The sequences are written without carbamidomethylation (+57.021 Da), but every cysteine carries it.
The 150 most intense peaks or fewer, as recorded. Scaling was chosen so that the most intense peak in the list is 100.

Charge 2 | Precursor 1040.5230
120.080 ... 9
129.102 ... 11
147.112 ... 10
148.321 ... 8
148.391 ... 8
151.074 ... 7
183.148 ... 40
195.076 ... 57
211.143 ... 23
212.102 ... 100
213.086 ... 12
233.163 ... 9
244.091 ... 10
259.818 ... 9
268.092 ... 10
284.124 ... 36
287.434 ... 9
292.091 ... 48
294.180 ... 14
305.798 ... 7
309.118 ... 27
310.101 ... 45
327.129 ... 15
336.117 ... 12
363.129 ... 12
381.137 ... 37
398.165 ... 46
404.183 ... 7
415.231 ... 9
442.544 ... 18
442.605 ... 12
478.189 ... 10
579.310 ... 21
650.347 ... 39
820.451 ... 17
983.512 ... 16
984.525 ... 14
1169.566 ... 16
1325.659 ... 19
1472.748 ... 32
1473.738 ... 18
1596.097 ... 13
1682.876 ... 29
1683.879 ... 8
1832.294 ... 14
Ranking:
1. NPDAPIFGVADYGIAGDLFK (confident, 99%)
PTMs: none; Theoretical neutral mass: 2079.0313 Da; Explained intensity: 78%; Backbone bonds with an ion: 12 of 19; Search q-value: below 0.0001; From protein: Electron transfer flavoprotein subunit alpha (HMPREF9195_00090, A0AA87NNY1); Residues the ladder does not order: N1-P2, P5-I6, G8-V9, A10-D11, G13-I14, G16-L18
Marked peaks: 147.11 (y1), 294.18 (y2), 579.31 (y5), 650.35 (y6), 820.45 (y8), 983.51 (y9), 1169.57 (y11), 1325.66 (y13), 1472.75 (y14), 1682.88 (y16), 212.10 (b2), 327.13 (b3), 398.17 (b4), 129.10 (y1-H2O), 195.08 (b2-NH3), 309.12 (b3-H2O), 310.10 (b3-NH3), 381.14 (b4-NH3), 478.19 (b5-NH3), 183.15 (int. PI-CO), 211.14 (int. PI), 213.09 (int. PD), 244.09 (int. AGD), 284.12 (int. PDA), 336.12 (int. DYG), 415.23 (int. PIFG), 120.08 (immonium F), 1473.74 (y14+i), 1683.88 (y16+i)

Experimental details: The proteins had been digested by trypsin. Run on Q Exactive.